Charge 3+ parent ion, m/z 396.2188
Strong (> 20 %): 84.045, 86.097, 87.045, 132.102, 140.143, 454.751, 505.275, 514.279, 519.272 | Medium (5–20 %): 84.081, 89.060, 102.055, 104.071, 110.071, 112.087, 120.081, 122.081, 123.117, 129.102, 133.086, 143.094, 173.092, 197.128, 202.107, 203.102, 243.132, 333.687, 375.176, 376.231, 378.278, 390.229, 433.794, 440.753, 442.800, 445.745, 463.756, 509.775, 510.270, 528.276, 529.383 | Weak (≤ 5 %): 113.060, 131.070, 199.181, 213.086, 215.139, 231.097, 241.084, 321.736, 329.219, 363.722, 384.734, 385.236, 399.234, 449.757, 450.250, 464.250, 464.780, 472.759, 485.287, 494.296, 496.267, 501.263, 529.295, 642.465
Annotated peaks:
Imm-E-H2O 84.045
Imm-L/I 86.097
a1 102.055
Imm-R-NH3 112.087
y1 132.102
a2 215.139
b2 243.132
b6-H2O^2 390.229
b6^2 399.234
b7-H2O^2 454.751
b7^2 463.756
y7-NH3^2 464.250
y7^2 472.759
b4-H2O 510.270
b8-H2O^2 519.272
b4 528.276
y8^2 529.295
First choice: ELERLREEI
Reliability: 70%
Next best: EELRRLEEL - 20%
Another sequence also explains some of the peaks.

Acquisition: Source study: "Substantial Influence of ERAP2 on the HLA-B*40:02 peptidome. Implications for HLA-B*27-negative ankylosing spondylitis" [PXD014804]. Sample species: Homo sapiens. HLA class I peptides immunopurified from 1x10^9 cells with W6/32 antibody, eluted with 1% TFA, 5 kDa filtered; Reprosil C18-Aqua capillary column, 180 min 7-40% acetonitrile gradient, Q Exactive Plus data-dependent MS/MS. Recorded for this sample: strain: HMy2.C1R transfected with HLA-B*40:02; material: B lymphoblastoid cells; extract: HLA class I-bound peptides (W6/32 immunoaffinity, acid elution). Peptides analyzed as is, no protease digest. Method used for fragmentation: HCD.